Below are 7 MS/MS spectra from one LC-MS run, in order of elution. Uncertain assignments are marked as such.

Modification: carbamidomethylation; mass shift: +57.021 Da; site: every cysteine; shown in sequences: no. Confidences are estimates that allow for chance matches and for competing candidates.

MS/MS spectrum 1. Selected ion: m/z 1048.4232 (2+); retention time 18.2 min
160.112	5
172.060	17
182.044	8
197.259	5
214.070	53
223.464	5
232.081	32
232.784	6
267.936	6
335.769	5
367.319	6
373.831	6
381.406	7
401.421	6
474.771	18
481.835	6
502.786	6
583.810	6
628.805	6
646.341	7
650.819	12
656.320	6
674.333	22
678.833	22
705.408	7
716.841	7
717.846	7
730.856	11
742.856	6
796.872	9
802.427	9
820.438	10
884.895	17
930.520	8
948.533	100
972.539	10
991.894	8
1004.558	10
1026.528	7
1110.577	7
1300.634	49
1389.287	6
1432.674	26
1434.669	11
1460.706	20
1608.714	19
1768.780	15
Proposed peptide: unassigned

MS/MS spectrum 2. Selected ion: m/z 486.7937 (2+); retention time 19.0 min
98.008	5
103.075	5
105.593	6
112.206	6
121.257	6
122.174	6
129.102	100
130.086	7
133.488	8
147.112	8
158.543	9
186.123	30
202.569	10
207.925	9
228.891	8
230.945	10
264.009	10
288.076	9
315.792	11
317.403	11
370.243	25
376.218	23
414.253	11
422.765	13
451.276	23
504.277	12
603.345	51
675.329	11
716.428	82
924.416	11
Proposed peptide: AGKLVQTGAK
Probability correct: 99%
Close rivals: none found
Modifications: none
Formula: C42H77N13O13
Matched intensity: 72%
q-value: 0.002
Protein: Protein kinase domain-containing protein (Fjoh_0062, A5FNW3)
Residues the ladder does not order: T7-A9
Annotated peaks: y1-H2O+ 129.102, y7+ 716.428, y6+ 603.345, int. GK 186.123, b4+ 370.243, y9++ 451.276, y4+ 376.218, y8++ 422.765, y5+ 504.277, y8-NH3++ 414.253, y1+ 147.112, y1-NH3+ 130.086

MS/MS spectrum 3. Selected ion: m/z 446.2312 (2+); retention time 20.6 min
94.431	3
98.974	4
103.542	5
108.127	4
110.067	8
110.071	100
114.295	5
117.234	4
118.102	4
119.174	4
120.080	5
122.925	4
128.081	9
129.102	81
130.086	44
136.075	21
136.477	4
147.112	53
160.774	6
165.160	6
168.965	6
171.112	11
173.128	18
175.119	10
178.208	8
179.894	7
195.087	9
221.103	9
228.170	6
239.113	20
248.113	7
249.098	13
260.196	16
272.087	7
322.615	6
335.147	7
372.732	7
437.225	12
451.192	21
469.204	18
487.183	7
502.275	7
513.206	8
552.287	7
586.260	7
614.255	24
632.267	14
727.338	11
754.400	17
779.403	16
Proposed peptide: HTETYLK
Probability correct: 85%
Close rivals: something unlisted, probability 15%
Modifications: none
Formula: C40H62N10O13
Matched intensity: 65%
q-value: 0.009
Protein: RING-type E3 ubiquitin transferase (Fjoh_1228, A5FKL5)
Residues the ladder does not order: E3-T4
Annotated peaks: immonium H 110.071, y1-H2O+ 129.102, y1+ 147.112, y1-NH3+ 130.086, b5-H2O+ 614.255, immonium Y 136.075, b4-H2O+ 451.192, b2+ 239.113, b4+ 469.204, y6+ 754.400, y2+ 260.196, b5+ 632.267, parent-H2O++ 437.225, b6-H2O+ 727.338, b2-H2O+ 221.103

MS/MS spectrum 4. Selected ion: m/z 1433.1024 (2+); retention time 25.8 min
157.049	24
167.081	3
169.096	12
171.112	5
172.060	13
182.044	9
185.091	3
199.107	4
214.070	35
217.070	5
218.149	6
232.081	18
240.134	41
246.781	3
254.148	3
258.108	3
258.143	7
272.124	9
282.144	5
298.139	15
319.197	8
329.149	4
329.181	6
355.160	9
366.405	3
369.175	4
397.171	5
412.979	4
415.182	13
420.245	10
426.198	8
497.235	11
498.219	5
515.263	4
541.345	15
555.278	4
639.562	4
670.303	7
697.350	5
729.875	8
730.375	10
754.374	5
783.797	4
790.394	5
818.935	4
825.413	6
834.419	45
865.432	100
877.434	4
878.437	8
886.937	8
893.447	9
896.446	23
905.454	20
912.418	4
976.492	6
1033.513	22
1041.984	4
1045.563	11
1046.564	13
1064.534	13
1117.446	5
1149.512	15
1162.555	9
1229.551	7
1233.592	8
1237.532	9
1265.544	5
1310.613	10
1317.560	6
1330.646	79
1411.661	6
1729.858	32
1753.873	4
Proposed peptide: unassigned

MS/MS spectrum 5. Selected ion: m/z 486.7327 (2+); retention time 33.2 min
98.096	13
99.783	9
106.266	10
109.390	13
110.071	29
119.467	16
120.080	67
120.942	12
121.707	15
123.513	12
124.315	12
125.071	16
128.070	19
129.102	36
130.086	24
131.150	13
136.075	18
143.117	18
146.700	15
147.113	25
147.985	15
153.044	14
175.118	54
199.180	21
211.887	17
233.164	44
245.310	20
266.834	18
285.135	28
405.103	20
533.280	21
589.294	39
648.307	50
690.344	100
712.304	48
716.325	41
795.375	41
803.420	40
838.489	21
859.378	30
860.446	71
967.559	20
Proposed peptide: unassigned

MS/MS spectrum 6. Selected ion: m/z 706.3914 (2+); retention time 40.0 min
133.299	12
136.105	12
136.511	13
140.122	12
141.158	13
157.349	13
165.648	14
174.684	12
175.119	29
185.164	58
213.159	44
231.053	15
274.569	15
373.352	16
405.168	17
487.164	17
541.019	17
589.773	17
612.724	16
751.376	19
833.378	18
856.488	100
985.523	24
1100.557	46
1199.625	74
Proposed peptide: no confident match

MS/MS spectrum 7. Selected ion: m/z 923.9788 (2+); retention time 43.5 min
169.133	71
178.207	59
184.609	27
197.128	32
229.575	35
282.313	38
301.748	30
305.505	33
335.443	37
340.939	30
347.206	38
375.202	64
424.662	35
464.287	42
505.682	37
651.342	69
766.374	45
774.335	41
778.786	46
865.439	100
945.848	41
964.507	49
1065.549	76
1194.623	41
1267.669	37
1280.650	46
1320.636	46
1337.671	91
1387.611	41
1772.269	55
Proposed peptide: no peptide assigned

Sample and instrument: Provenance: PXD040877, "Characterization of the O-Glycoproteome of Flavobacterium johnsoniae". The sample derives from Flavobacterium johnsoniae UW101. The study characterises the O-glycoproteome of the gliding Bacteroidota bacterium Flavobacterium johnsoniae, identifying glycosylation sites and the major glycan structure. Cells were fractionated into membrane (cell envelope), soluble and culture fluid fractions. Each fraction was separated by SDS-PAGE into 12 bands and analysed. The sample: strain: UW101; extract: SDS-PAGE gel bands, trypsin digest. Digestion of the proteins employed trypsin. Run on Orbitrap Fusion Lumos.